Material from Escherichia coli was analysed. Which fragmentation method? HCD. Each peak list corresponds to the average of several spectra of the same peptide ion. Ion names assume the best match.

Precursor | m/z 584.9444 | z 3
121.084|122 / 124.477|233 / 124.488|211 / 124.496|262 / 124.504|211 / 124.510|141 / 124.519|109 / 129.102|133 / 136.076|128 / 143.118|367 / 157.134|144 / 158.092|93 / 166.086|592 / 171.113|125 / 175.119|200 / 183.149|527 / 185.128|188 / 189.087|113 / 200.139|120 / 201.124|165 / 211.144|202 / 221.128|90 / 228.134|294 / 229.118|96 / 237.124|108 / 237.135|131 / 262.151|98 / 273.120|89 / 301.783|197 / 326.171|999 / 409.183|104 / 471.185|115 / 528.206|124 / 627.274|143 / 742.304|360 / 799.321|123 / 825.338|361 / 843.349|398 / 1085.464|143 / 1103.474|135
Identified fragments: 166.086: y1 +F; 237.124: y2 +A; 189.087: b2 +ST; 1103.474: b10; 1085.464: b10-H2O; 136.076: Y immonium
Putative peptide: STLGHQYDNSLVSNAF
Probability correct: 90%
Modified residues: none; Elemental formula: C76H113N21O27; Calculated mass: 1751.8115 Da; Bonds covered: 4 of 15; Source protein: Agmatinase (speB, P60651); Protein positions: 2-17; Species: Escherichia coli